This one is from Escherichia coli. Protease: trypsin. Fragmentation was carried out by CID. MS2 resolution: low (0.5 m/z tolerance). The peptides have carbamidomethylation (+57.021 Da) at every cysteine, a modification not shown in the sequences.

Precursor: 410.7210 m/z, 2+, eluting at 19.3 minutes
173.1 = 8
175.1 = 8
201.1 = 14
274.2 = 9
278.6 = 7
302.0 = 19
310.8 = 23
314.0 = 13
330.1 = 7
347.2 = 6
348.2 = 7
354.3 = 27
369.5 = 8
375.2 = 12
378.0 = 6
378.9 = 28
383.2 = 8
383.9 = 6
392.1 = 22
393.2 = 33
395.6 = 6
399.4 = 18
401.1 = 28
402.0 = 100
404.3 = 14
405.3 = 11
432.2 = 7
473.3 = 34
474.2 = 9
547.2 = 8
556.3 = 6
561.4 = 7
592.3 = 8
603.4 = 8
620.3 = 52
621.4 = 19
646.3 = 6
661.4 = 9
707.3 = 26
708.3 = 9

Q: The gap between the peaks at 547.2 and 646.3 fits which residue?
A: The residue mass of valine (V) is 99.1, which matches the gap of 99.1.

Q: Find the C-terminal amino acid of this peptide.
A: That is arginine (R).

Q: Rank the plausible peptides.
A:
1. ISM(+15.99)AQVR (prob. 99%)

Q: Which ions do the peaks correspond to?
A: {"173.1": "a(2)", "175.1": "y(1)", "201.1": "b(2)", "274.2": "y(2)", "310.8": "y(5)(2+)", "330.1": "b(3)-H2O", "348.2": "b(3)", "354.3": "y(6)(2+)", "401.1": "b(4)-H2O", "402.0": "p-H2O(2+)", "473.3": "y(4)", "474.2": "y(4)+i", "547.2": "b(5)", "603.4": "y(5)-NH3", "620.3": "y(5)", "621.4": "y(5)+i", "646.3": "b(6)", "707.3": "y(6)", "708.3": "y(6)+i"}

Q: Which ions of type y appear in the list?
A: y1, y2, y4, y5 and y6.

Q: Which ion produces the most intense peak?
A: At m/z 402.0: p-H2O(2+), corresponding to the whole peptide after loss of water.

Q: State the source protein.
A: Uncharacterized HTH-type transcriptional regulator YdfH (ydfH, P0ACM3), residues 78 to 84.